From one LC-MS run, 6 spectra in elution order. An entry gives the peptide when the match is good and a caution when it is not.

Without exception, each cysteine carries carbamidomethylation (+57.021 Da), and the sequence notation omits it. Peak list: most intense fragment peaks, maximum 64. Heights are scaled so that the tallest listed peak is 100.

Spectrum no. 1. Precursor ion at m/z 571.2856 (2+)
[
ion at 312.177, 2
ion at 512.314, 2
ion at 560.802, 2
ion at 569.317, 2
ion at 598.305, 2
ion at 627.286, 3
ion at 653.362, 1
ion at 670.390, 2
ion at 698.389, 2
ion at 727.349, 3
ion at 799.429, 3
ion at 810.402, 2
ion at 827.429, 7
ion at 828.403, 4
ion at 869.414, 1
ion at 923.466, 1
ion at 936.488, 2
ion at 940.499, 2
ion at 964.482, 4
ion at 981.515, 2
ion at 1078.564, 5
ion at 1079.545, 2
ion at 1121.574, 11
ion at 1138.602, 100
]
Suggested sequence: EALTQ(deam)TANHR [very likely]
Protein: Elongation factor G (fusA, A0A3M7LG00)
Interpreted peaks: 312.177 is y(2); 598.305 is y(5); 627.286 is b(6)-H2O; 727.349 is y(6); 828.403 is y(7); 923.466 is y(8)-H2O

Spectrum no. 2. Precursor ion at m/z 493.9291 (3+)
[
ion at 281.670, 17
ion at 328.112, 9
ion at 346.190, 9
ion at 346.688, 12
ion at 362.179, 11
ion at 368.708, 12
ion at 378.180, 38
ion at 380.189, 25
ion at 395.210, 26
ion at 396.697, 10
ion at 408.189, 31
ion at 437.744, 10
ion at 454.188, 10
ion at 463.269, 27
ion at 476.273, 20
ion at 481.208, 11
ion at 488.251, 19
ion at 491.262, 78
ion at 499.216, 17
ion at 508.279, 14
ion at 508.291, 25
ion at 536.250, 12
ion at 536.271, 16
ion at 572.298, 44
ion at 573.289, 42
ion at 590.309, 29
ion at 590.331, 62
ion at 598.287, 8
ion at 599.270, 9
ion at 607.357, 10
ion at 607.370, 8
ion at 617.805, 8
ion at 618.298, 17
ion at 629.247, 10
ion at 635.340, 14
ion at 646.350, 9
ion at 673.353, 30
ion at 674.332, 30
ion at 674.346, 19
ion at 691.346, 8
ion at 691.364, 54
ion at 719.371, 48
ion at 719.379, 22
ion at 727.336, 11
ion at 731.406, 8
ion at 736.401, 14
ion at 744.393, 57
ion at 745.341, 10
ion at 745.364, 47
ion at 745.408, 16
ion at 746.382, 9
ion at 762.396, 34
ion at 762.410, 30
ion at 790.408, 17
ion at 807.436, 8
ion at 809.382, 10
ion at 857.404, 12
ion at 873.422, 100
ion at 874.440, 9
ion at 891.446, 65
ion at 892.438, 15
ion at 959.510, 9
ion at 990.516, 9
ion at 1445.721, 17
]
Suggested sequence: no confident match

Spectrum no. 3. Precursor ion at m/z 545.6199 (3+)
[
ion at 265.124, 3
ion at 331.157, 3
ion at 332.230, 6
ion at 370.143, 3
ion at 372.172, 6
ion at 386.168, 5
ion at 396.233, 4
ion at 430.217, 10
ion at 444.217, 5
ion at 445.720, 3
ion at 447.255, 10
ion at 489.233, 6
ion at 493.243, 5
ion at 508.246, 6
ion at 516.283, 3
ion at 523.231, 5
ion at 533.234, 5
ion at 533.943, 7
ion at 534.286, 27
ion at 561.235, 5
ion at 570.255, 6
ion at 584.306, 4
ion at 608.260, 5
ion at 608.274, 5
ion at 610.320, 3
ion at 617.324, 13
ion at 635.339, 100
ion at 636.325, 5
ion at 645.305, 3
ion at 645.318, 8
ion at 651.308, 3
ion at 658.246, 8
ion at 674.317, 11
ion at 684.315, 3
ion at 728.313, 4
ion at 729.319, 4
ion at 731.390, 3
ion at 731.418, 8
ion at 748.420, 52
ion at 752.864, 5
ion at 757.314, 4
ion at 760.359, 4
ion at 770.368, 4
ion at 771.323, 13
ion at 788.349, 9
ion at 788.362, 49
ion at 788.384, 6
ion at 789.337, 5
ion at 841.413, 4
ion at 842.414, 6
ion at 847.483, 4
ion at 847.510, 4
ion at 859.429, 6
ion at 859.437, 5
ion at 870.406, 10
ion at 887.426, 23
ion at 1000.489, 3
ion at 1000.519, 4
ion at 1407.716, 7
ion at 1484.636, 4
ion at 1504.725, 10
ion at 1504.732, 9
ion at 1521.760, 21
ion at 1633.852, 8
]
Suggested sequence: ID(-h2o)GKDYNVLTSDKGK [toss-up]; or IDGKD(-h2o)YNVLTSDKGK [long shot]
These differ only in where the modification sits.
Interpreted peaks for the leading candidate: 332.230 is y(3); 386.168 is b(7)-NH3++; 444.217 is b(8)++; 447.255 is y(4); 493.243 is b(5)-H2O; 516.283 is y(5)-H2O; 534.286 is y(5); 617.324 is y(6)-H2O; 635.339 is y(6); 674.317 is b(6); 731.390 is y(7)-NH3; 748.420 is y(7); 752.864 is y(14)-NH3++; 760.359 is a(7); 771.323 is b(7)-NH3; 788.362 is b(7); 847.483 is y(8); 859.429 is a(8); 870.406 is b(8)-NH3; 887.426 is b(8); 1000.519 is b(9); 1407.716 is y(13)-NH3; 1504.725 is y(14)-NH3; 1521.760 is y(14)

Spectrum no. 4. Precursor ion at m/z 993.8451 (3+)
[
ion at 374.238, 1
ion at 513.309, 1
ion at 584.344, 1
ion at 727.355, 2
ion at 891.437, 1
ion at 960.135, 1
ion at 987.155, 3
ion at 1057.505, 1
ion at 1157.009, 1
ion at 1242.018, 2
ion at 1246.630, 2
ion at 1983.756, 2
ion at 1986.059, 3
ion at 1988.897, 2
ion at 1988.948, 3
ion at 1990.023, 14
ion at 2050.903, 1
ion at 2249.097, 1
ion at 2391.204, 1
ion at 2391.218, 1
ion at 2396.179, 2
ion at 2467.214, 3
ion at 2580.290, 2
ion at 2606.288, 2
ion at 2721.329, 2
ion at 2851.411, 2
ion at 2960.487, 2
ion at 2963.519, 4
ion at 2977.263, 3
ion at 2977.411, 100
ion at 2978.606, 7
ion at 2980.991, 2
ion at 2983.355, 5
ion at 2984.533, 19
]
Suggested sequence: KGDVLAFNIVNIQ(deam)DSSSNKDMITNNLK [long shot]; or KGDVLAFN(deam)IVNIQDSSSNKDMITNNLK [long shot]; or KGDVLAFNIVNIQDSSSN(deam)KDMITNNLK [long shot]; or KGDVLAFNIVN(deam)IQDSSSNKDMITNNLK [long shot]
These differ only in where the modification sits.
Interpreted peaks for the leading candidate: 374.238 is y(3); 513.309 is b(5); 584.344 is b(6); 1246.630 is b(23)++; 2249.097 is y(20); 2391.204 is b(22); 2396.179 is y(21); 2467.214 is y(22); 2580.290 is y(23); 2606.288 is b(24); 2851.411 is y(26)

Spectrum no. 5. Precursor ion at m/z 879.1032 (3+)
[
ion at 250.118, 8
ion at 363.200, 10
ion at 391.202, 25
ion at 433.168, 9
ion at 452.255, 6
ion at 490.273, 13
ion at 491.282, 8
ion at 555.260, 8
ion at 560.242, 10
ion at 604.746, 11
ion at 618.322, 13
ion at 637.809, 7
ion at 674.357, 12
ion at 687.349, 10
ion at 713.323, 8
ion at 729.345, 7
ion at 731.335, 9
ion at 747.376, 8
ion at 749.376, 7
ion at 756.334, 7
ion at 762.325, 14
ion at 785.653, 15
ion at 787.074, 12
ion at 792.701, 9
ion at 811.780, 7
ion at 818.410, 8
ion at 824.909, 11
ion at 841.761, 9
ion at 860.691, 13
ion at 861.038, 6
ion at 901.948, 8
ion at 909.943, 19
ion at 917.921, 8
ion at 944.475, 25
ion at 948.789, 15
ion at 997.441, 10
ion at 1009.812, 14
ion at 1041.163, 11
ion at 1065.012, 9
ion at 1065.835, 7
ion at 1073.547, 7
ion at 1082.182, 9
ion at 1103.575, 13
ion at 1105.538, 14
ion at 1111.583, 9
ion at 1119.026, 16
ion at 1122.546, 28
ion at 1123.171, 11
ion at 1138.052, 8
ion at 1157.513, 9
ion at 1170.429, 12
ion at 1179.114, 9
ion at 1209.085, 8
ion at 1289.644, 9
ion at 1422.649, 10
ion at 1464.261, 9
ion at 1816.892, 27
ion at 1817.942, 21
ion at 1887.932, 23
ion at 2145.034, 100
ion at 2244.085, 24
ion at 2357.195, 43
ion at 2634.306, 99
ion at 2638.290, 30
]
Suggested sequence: unidentified

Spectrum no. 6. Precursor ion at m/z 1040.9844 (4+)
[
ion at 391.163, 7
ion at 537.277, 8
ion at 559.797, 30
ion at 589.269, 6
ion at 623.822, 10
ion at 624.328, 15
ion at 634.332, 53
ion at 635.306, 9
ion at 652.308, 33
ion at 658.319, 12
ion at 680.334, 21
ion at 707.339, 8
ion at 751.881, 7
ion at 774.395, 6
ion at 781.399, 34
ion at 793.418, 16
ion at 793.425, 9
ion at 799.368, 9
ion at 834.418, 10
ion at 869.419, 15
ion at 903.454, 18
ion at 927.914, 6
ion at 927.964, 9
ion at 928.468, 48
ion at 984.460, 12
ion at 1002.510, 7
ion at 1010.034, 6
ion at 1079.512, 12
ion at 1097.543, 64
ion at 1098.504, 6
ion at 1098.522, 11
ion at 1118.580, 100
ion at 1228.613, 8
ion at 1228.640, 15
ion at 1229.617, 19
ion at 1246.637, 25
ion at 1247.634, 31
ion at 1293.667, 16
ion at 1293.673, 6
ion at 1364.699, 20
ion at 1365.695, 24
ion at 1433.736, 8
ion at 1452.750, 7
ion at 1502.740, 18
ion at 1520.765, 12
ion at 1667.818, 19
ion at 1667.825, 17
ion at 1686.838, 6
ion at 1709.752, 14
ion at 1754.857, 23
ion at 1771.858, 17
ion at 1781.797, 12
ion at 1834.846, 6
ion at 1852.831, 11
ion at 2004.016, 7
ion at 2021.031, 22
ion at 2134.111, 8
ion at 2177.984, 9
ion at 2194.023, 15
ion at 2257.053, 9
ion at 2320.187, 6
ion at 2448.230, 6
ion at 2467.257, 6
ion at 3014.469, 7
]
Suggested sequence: SNVGTFSTGLDDPTNFGAALQYTCTNN(deam)GNTLFFPAAGYR [long shot]; or SNVGTFSTGLDDPTNFGAALQYTCTNNGN(deam)TLFFPAAGYR [long shot]; or SNVGTFSTGLDDPTNFGAALQYTCTN(deam)NGNTLFFPAAGYR [long shot]; or SNVGTFSTGLDDPTNFGAALQYTCTNNGNTLFFPAAGYR at M+1 [long shot]
Interpreted peaks for the leading candidate: 537.277 is y(5); 589.269 is b(6)-NH3; 634.332 is y(6); 781.399 is y(7); 928.468 is y(8); 1079.512 is b(11); 1098.504 is y(19)++; 1781.797 is b(18); 1834.846 is b(19)-H2O; 1852.831 is b(19); 2177.984 is y(19)-H2O; 2257.053 is b(22)

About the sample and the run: Origin (species): Chryseobacterium nematophagum. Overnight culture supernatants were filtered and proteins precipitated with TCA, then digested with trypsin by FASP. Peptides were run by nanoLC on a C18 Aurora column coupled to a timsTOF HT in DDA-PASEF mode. Digested with trypsin. Instrument | timsTOF HT.